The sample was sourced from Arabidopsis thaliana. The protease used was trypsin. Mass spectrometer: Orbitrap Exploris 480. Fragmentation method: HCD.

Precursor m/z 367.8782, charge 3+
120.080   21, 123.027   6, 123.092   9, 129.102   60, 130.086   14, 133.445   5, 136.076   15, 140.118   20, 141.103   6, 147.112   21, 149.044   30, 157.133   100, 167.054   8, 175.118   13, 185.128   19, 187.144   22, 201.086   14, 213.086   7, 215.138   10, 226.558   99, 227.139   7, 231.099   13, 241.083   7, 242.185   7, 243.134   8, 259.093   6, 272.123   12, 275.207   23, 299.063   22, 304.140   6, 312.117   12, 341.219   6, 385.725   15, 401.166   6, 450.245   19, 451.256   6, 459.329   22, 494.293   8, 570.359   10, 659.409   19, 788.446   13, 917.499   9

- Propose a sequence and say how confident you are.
  ALEEAEALKK - 99%

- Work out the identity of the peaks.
  157.13 (a(2)); 129.10 (y(1)-18); 275.21 (y(2)); 459.33 (y(4)); 147.11 (y(1)); 185.13 (b(2)); 659.41 (y(6)); 450.25 (y(8)-18(2+)); 385.73 (y(7)-18(2+)); 130.09 (y(1)-17); 788.45 (y(7)); 272.12 (AEA internal); 570.36 (y(5)-18); 917.50 (y(8)); 401.17 (EAEA internal)

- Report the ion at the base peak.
  Ion: a(2). m/z: 157.133. Corresponds to the first 2 residues (AL), charge 1+, minus CO.

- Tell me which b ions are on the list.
  b2.

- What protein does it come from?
  LUC7 related protein (UNE6, A0A1I9LRM4), residues 310 to 319 (not unique: other genes encoding it, 12).

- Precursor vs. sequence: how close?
  With a calculated m/z of 367.8765, the error comes to +4.6 ppm.